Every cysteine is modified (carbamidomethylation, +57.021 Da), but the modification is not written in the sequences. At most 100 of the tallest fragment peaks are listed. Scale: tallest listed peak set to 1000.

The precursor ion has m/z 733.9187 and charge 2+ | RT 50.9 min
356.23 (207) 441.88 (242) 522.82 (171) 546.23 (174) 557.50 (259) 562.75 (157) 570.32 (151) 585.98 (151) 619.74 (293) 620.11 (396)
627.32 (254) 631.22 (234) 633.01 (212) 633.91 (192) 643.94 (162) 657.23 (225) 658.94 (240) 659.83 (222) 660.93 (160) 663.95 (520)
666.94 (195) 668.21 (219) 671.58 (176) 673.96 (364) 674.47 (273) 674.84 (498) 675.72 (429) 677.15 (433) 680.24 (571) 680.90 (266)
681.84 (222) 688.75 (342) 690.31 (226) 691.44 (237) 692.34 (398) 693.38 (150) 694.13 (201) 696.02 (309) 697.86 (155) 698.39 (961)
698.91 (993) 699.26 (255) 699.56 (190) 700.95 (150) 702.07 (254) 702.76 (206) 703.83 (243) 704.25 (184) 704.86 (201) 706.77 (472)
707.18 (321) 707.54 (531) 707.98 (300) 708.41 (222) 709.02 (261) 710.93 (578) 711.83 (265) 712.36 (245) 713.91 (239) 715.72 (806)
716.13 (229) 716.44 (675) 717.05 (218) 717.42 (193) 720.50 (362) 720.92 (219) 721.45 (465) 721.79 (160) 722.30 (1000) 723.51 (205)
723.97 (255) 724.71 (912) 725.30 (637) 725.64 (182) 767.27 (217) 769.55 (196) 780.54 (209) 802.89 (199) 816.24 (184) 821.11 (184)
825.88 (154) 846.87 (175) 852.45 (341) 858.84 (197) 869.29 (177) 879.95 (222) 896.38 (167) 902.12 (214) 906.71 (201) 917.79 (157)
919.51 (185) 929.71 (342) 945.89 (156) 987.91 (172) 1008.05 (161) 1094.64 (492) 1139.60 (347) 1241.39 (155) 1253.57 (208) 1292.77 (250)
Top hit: GRNPLCLVLAPTR
Posterior probability: 0.98
Not ruled out: nothing close
Modified residues: only the fixed ones
Molecular formula: C63H111N21O17S
Calculated mass: 1465.8188 Da
Precursor mass error: +2.8 ppm
Cleavages seen: 7 of 12
Order taken from the database: G1-R2, P4-L5, L7-V8, L9-A10, P11-T12
Ion assignments:
698.39	b6
724.71	p-H2O^2
1094.64	b10
1139.60	y10
929.71	y8
557.50	y5
1292.77	b12
1253.57	y11
356.23	y3-NH3
769.55	y7

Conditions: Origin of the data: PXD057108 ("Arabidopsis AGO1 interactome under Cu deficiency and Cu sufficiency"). Origin (species): Arabidopsis thaliana. Conditions of this sample: strain: Col-0; material: seedlings; time: 12 days growth; extract: Strep-Tactin affinity purification of TST-AGO1 complexes. Protease used: trypsin. Run on Orbitrap Fusion, fragmented with CID. Fragments were measured at unit resolution, so match them within 0.5 m/z.